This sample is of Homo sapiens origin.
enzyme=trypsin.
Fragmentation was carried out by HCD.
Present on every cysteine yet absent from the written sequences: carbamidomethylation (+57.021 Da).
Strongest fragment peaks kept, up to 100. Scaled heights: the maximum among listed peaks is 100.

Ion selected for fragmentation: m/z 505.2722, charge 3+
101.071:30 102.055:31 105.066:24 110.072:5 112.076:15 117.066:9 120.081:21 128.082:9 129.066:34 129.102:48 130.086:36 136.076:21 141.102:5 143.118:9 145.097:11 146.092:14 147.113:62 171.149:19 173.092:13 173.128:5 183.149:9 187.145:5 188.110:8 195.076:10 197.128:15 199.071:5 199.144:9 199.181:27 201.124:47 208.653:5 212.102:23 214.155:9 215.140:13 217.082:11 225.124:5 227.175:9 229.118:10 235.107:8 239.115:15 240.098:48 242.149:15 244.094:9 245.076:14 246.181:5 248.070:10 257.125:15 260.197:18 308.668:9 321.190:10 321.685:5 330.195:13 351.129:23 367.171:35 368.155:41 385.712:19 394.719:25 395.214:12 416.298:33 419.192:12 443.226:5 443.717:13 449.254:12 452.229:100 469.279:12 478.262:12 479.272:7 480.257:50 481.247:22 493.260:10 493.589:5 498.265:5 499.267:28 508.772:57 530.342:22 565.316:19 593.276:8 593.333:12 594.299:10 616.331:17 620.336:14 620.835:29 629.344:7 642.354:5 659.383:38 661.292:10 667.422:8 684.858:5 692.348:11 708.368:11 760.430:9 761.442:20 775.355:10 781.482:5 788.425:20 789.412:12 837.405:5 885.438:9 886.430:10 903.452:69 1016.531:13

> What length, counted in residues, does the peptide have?
12 residues long.

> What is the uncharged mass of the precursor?
The neutral mass is 1512.795 Da, from (m/z − 1.00728) × 3.

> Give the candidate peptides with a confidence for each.
1) QQQLLN(deam)EENLRK: 99%

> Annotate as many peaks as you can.
y1 at 147.113, y3 at 416.298, y3++ at 208.653, y4 at 530.342, y5 at 659.383, y5++ at 330.195, y6 at 788.425, y6++ at 394.719, y7 at 903.452, y7++ at 452.229, y8 at 1016.531, y8++ at 508.772, y9++ at 565.316, y10++ at 629.344, b2 at 257.125, b4 at 498.265, y1-H2O at 129.102, y1-NH3 at 130.086, y5-NH3 at 642.354, y5-H2O++ at 321.190, y5-NH3++ at 321.685, y6-H2O++ at 385.712, y7-H2O at 885.438, y7-NH3 at 886.430, y7-H2O++ at 443.226, y7-NH3++ at 443.717, y10-H2O++ at 620.336, y10-NH3++ at 620.835, y11-NH3++ at 684.858, b2-H2O at 239.115, b2-NH3 at 240.098, b3-H2O at 367.171, b3-NH3 at 368.155, b4-H2O at 480.257, b6-H2O at 708.368, b7-H2O at 837.405, a1 at 101.071, precursor-H2O+++ at 499.267, int(LL-CO) at 199.181, int(LN(deam)-CO) at 201.124, int(QL-CO) at 214.155, int(N(deam)E-CO) at 217.082, int(LL) at 227.175, int(LN(deam)) at 229.118, int(QL) at 242.149, int(EN) at 244.094, int(N(deam)E) at 245.076, immonium E at 102.055

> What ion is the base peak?
The ion observed at m/z 452.229 is y7++. It represents the last 7 residues (NEENLRK), charge 2+.